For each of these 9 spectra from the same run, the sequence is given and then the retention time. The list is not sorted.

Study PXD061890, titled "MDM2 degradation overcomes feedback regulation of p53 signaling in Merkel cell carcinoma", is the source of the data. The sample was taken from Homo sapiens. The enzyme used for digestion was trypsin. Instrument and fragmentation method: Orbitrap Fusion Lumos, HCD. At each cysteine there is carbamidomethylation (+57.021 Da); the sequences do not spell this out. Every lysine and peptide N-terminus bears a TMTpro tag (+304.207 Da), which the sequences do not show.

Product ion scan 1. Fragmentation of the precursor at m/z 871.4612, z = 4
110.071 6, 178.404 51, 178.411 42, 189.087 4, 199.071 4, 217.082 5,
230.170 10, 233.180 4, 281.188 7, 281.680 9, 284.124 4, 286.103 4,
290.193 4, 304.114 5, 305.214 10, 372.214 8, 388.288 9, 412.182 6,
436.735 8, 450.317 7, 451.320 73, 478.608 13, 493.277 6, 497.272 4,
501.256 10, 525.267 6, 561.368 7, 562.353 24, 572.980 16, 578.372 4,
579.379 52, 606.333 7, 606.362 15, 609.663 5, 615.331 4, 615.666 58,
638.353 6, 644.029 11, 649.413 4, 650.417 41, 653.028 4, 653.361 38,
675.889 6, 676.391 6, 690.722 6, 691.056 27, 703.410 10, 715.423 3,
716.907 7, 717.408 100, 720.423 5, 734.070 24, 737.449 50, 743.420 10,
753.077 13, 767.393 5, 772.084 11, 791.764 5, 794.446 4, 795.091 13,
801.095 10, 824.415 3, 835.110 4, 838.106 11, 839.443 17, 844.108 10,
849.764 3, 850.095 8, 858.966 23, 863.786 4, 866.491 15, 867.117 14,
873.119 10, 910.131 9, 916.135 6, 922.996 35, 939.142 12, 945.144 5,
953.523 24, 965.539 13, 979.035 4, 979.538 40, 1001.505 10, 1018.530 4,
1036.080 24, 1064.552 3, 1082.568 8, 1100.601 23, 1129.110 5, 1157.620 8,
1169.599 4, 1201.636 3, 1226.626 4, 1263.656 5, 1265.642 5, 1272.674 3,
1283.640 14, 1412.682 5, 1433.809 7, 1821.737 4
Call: GMLHEEKPGEQILEGGSESESAQK
Confidence in the match: high
What each peak is:
  451.320 y1
  579.379 y2
  290.193 y2++
  650.417 y3
  737.449 y4
  866.491 y5
  953.523 y6
  1082.568 y7
  1169.599 y8
  1226.626 y9
  1283.640 y10
  1412.682 y11
  493.277 b2
  606.362 b3
  743.420 b4
  372.214 b4++
  436.735 b5++
  1001.505 b6
  501.256 b6++
  1433.809 b7
  717.408 b7++
  478.608 b7+++
  794.446 b9++
  858.966 b10++
  572.980 b10+++
  922.996 b11++
  615.666 b11+++
  979.538 b12++
  653.361 b12+++
  1036.080 b13++
  691.056 b13+++
  1100.601 b14++
  734.070 b14+++
  1129.110 b15++
  753.077 b15+++
  1157.620 b16++
  772.084 b16+++
  801.095 b17+++
  844.108 b18+++
  873.119 b19+++
  916.135 b20+++
  945.144 b21+++
  561.368 y2-H2O
  562.353 y2-NH3
  281.680 y2-NH3++
  720.423 y4-NH3
  1064.552 y7-H2O
  578.372 a3
  715.423 a4
  189.087 internal-SE-CO
  199.071 internal-SE-H2O
  217.082 internal-SE
  284.124 internal-PGE
  286.103 internal-SES-H2O
  304.114 internal-SES
  412.182 internal-PGEQ
  525.267 internal-PGEQI
  638.353 internal-PGEQIL
  110.071 imm(H)
  305.214 cleaved tag
Eluted at 37.1 min

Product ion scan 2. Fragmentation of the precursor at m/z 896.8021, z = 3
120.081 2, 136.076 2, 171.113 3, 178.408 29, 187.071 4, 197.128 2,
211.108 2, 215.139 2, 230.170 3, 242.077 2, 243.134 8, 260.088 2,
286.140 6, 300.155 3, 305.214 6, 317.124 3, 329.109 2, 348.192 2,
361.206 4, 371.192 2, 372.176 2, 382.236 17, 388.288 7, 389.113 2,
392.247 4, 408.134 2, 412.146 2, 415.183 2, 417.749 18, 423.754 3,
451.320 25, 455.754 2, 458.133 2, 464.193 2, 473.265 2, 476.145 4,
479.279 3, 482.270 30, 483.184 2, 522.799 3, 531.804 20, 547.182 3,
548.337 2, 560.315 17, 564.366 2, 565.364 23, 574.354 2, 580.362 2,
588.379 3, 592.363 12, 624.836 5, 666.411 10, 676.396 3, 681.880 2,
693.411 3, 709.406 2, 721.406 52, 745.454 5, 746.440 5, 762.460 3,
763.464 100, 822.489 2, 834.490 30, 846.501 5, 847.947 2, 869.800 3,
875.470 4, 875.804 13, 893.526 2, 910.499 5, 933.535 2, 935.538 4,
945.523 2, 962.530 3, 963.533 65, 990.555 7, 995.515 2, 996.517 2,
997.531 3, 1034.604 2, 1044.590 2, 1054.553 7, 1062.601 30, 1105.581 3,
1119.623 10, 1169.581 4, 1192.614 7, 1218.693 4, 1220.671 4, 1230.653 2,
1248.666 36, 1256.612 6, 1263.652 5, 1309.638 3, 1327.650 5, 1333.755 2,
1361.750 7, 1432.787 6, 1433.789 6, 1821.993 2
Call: SSLELEVGEIASDGSM(+15.99)PTNK
Confidence in the match: high
What each peak is:
  451.320 y1
  565.364 y2
  666.411 y3
  763.464 y4
  382.236 y4++
  910.499 y5
  455.754 y5++
  997.531 y6
  1054.553 y7
  1169.581 y8
  1256.612 y9
  1327.650 y10
  392.247 b1
  479.279 b2
  592.363 b3
  721.406 b4
  834.490 b5
  963.533 b6
  1062.601 b7
  1119.623 b8
  1248.666 b9
  1361.750 b10
  1432.787 b11
  548.337 y2-NH3
  745.454 y4-H2O
  746.440 y4-NH3
  846.501 y5-CH4SO
  423.754 y5-CH4SO++
  933.535 y6-CH4SO
  990.555 y7-CH4SO
  1105.581 y8-CH4SO
  1192.614 y9-CH4SO
  1263.652 y10-CH4SO
  1309.638 y10-H2O
  574.354 b3-H2O
  945.523 b6-H2O
  1044.590 b7-H2O
  1230.653 b9-H2O
  564.366 a3
  693.411 a4
  935.538 a6
  1034.604 a7
  1220.671 a9
  1333.755 a10
  875.470 precursor-CH4SO+++
  187.071 internal-GE
  215.139 internal-LE-CO
  242.077 internal-SDG-H2O
  243.134 internal-LE
  260.088 internal-SDG
  286.140 internal-EVG
  300.155 internal-GEI
  371.192 internal-GEIA
  372.176 internal-ELE
  415.183 internal-EVGE
  305.214 cleaved tag
  1433.789 b11 isotope
Eluted at 58.8 min

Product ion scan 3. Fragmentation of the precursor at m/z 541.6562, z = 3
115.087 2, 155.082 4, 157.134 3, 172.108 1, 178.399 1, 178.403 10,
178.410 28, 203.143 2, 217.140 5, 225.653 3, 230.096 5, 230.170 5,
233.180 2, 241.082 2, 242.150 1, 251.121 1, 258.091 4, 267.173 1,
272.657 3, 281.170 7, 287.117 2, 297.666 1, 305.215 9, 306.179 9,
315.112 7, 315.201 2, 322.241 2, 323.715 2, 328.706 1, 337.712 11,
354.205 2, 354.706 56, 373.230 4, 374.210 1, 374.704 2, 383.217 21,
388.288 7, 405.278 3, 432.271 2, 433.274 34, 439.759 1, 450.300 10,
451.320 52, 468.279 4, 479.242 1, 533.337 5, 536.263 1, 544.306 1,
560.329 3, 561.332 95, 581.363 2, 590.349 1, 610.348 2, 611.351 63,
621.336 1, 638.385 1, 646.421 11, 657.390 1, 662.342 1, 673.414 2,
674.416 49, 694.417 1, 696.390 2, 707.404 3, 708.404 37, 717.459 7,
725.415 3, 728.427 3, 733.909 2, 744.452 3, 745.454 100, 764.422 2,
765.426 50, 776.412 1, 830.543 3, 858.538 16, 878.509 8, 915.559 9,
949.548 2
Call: QQLAIGPCK
Confidence in the match: high
What each peak is:
  451.320 y1
  611.351 y2
  306.179 y2++
  708.404 y3
  354.706 y3++
  765.426 y4
  383.217 y4++
  878.509 y5
  439.759 y5++
  949.548 y6
  433.274 b1
  561.332 b2
  674.416 b3
  745.454 b4
  858.538 b5
  915.559 b6
  297.666 y2-NH3++
  374.704 y4-NH3++
  544.306 b2-NH3
  657.390 b3-NH3
  728.427 b4-NH3
  405.278 a1
  533.337 a2
  646.421 a3
  717.459 a4
  830.543 a5
  155.082 internal-GP
  230.096 internal-PC-CO
  242.150 internal-QL
  258.091 internal-PC
  315.112 internal-GPC
  305.215 cleaved tag
Eluted at 30.7 min

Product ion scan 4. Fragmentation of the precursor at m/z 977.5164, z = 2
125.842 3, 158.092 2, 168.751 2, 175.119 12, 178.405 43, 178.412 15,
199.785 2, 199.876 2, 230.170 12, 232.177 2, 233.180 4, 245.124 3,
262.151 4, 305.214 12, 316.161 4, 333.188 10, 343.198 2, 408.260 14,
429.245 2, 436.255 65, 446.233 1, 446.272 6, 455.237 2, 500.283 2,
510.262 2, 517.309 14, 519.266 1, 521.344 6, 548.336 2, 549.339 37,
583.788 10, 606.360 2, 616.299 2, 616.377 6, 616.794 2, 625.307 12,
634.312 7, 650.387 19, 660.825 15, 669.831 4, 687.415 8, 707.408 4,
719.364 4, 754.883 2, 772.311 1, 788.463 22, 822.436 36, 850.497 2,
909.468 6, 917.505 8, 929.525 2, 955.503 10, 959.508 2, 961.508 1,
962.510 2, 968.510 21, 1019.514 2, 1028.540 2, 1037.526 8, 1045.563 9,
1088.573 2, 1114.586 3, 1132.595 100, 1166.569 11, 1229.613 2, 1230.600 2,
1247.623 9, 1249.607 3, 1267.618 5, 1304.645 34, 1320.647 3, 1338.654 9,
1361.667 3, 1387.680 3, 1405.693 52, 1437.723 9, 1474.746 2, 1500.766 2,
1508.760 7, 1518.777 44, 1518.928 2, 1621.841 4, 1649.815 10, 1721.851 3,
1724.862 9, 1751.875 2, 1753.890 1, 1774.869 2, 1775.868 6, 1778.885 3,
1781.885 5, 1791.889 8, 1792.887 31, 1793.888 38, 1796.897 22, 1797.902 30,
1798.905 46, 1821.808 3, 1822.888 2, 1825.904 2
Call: MITGDSQETAVAIASR
Confidence in the match: high
What each peak is:
  175.119 y1
  262.151 y2
  333.188 y3
  446.272 y4
  517.309 y5
  616.377 y6
  687.415 y7
  788.463 y8
  917.505 y9
  1045.563 y10
  1132.595 y11
  1247.623 y12
  1304.645 y13
  1405.693 y14
  1518.777 y15
  436.255 b1
  549.339 b2
  650.387 b3
  707.408 b4
  822.436 b5
  909.468 b6
  1037.526 b7
  1166.569 b8
  1267.618 b9
  1338.654 b10
  1437.723 b11
  1508.760 b12
  1621.841 b13
  158.092 y1-NH3
  245.124 y2-NH3
  316.161 y3-NH3
  429.245 y4-NH3
  500.283 y5-NH3
  1028.540 y10-NH3
  1114.586 y11-H2O
  1229.613 y12-H2O
  1230.600 y12-NH3
  1387.680 y14-H2O
  1500.766 y15-H2O
  1019.514 b7-H2O
  1249.607 b9-H2O
  1320.647 b10-H2O
  408.260 a1
  521.344 a2
  968.510 precursor-H2O++
  343.198 internal-TAVA
  305.214 cleaved tag
Eluted at 38.0 min

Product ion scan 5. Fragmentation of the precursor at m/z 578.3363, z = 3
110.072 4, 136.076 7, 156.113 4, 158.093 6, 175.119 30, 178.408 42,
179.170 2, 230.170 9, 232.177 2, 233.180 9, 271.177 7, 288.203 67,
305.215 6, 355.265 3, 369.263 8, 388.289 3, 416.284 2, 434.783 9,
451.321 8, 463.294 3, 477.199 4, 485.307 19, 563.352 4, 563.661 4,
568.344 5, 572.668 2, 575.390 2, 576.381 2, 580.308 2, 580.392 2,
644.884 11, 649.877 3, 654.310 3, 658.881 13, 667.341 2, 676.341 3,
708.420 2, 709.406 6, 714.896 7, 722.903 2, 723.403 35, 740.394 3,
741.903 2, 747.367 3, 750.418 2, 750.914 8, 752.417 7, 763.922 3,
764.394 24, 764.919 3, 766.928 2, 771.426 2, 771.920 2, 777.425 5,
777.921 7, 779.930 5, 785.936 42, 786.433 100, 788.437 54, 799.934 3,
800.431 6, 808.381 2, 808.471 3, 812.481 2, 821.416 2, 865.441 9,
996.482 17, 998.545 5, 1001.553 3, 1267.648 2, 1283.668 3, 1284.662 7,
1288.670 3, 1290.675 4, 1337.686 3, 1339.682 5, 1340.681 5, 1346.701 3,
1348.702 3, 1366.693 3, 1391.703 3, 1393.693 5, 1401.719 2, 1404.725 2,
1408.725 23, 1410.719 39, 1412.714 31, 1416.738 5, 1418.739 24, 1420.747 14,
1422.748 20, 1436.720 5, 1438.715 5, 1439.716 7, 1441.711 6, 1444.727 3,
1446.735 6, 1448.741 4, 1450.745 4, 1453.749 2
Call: KMTPSYEIR
Confidence in the match: high
What each peak is:
  175.119 y1
  288.203 y2
  580.308 y4
  667.341 y5
  764.394 y6
  865.441 y7
  996.482 y8
  369.263 b1++
  434.783 b2++
  485.307 b3++
  658.881 b6++
  723.403 b7++
  158.093 y1-NH3
  271.177 y2-NH3
  747.367 y6-NH3
  568.344 b5-H2O++
  649.877 b6-H2O++
  771.426 b8-NH3++
  477.199 internal-PSYE
  136.076 imm(Y)
  305.215 cleaved tag
Eluted at 22.1 min

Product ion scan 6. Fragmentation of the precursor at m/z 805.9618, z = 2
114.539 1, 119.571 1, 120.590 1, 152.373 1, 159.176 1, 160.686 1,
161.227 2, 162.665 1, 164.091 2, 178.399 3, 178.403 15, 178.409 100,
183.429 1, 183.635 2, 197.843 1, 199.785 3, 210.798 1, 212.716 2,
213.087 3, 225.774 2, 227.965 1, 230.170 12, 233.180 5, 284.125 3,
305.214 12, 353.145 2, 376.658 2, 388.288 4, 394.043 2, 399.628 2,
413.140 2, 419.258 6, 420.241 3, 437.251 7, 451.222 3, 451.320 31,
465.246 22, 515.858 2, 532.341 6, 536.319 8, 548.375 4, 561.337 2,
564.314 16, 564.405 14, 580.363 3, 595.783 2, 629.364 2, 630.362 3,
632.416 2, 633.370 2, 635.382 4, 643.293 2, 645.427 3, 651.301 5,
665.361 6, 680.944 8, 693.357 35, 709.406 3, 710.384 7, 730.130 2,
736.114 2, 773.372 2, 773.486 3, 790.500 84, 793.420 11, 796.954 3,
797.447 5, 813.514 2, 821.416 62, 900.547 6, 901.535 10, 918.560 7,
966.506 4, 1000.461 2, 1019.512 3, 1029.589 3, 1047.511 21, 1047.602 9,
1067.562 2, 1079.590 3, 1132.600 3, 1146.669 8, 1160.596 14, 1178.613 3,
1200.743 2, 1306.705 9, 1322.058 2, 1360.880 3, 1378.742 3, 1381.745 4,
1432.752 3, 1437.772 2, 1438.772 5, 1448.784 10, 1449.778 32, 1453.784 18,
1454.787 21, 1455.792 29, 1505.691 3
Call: CVEQPELK
Confidence in the match: fairly high
What each peak is:
  451.320 y1
  564.405 y2
  790.500 y4
  918.560 y5
  1047.602 y6
  1146.669 y7
  465.246 b1
  564.314 b2
  693.357 b3
  821.416 b4
  1047.511 b6
  1160.596 b7
  900.547 y5-H2O
  901.535 y5-NH3
  1029.589 y6-H2O
  437.251 a1
  536.319 a2
  665.361 a3
  793.420 a4
  1019.512 a6
  1132.600 a7
  796.954 precursor-H2O++
  797.447 precursor-NH3++
  305.214 cleaved tag
Eluted at 25.3 min

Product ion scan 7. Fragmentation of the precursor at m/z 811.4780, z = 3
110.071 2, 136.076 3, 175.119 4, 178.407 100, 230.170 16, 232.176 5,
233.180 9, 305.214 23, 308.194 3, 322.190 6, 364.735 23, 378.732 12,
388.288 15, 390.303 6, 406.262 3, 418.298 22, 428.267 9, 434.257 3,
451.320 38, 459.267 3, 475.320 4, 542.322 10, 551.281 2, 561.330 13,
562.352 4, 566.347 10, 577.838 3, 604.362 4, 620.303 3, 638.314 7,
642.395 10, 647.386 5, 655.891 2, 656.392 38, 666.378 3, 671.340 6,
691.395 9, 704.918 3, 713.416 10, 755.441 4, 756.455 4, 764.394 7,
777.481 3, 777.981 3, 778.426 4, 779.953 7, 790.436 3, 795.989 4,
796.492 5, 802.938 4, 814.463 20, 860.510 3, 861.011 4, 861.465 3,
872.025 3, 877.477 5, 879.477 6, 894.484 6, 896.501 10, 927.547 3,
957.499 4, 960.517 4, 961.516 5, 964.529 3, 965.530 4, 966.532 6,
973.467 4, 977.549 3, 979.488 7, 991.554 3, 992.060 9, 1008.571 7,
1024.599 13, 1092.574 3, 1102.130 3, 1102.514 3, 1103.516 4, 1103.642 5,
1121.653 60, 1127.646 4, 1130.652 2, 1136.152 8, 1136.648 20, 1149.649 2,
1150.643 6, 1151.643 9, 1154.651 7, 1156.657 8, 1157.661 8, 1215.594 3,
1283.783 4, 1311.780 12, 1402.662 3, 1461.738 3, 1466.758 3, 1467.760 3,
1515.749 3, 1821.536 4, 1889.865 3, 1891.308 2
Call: IGSESTKPPITFDK
Confidence in the match: high
What each peak is:
  451.320 y1
  566.347 y2
  713.416 y3
  814.463 y4
  927.547 y5
  1024.599 y6
  1121.653 y7
  561.330 y7++
  777.481 y8++
  418.298 b1
  475.320 b2
  562.352 b3
  691.395 b4
  778.426 b5
  879.477 b6
  1311.780 b7
  656.392 b7++
  704.918 b8++
  860.510 b11++
  991.554 b13++
  1103.642 y7-H2O
  861.465 b6-H2O
  647.386 b7-H2O++
  390.303 a1
  1283.783 a7
  308.194 internal-PPI
  671.340 internal-PPITFD
  305.214 cleaved tag
  777.981 y8++ isotope
  861.011 b11++ isotope
Eluted at 50.8 min

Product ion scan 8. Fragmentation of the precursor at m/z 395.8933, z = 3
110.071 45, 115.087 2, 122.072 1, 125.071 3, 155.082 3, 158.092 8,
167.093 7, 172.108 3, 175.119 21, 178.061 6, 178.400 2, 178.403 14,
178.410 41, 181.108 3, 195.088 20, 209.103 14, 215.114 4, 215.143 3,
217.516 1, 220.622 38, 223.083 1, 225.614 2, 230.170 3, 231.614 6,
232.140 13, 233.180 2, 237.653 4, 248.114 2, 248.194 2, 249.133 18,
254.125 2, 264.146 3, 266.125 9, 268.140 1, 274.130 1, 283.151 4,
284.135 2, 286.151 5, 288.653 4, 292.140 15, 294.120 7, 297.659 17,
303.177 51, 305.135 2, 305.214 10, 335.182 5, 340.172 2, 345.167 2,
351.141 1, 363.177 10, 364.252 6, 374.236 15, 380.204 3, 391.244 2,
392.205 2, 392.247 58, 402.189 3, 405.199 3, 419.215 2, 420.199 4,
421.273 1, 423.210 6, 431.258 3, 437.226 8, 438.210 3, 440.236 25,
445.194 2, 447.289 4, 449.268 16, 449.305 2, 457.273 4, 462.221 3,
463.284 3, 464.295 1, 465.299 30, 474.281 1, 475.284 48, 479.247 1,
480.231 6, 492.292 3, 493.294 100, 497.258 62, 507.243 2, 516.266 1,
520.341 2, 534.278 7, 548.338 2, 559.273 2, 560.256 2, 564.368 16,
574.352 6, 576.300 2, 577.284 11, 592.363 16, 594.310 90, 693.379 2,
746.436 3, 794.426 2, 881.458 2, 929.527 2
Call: STVPGHAGR
Confidence in the match: high
What each peak is:
  175.119 y1
  232.140 y2
  303.177 y3
  440.236 y4
  220.622 y4++
  497.258 y5
  249.133 y5++
  594.310 y6
  297.659 y6++
  693.379 y7
  794.426 y8
  392.247 b1
  493.294 b2
  592.363 b3
  746.436 b5
  158.092 y1-NH3
  215.114 y2-NH3
  286.151 y3-NH3
  423.210 y4-NH3
  480.231 y5-NH3
  577.284 y6-NH3
  475.284 b2-H2O
  574.352 b3-H2O
  364.252 a1
  465.299 a2
  564.368 a3
  155.082 internal-PG
  167.093 internal-GH-CO
  181.108 internal-HA-CO
  195.088 internal-GH
  209.103 internal-HA
  266.125 internal-GHA
  292.140 internal-PGH
  363.177 internal-PGHA
  420.199 internal-PGHAG
  110.071 imm(H)
  305.214 cleaved tag
Eluted at 6.6 min

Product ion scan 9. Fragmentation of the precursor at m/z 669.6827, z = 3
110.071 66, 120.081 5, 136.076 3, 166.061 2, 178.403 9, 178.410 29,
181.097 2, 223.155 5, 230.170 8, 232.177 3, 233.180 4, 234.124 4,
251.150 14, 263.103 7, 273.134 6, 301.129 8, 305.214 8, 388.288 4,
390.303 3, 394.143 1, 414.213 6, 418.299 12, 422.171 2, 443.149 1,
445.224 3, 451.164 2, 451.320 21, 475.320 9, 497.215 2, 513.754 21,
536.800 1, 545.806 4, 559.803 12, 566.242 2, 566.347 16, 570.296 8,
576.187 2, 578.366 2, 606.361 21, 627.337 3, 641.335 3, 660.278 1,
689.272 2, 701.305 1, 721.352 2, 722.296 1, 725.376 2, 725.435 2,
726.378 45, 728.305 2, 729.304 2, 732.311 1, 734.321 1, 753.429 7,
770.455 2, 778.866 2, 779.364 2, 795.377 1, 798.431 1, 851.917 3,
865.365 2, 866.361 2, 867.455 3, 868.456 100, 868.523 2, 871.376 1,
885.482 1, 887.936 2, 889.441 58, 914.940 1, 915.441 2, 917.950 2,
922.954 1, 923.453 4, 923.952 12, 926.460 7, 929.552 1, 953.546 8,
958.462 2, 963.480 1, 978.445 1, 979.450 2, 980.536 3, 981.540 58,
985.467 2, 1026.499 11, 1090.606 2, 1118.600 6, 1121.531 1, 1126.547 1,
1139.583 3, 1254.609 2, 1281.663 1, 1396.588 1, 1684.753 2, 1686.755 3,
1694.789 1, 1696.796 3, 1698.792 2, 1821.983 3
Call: LGMFDLHYCDK
Confidence in the match: high
What each peak is:
  451.320 y1
  566.347 y2
  726.378 y3
  889.441 y4
  445.224 y4++
  1026.499 y5
  513.754 y5++
  1139.583 y6
  570.296 y6++
  1254.609 y7
  795.377 y10++
  418.299 b1
  475.320 b2
  606.361 b3
  753.429 b4
  868.456 b5
  981.540 b6
  1118.600 b7
  559.803 b7++
  1281.663 b8
  641.335 b8++
  721.352 b9++
  778.866 b10++
  390.303 a1
  578.366 a3
  725.435 a4
  953.546 a6
  1090.606 a7
  223.155 internal-LH-CO
  251.150 internal-LH
  263.103 internal-FD
  273.134 internal-HY-CO
  301.129 internal-HY
  394.143 internal-MFD
  414.213 internal-LHY
  451.164 internal-GMFD
  576.187 internal-HYCD
  110.071 imm(H)
  120.081 imm(F)
  136.076 imm(Y)
  305.214 cleaved tag
  779.364 b10++ isotope
Eluted at 60.6 min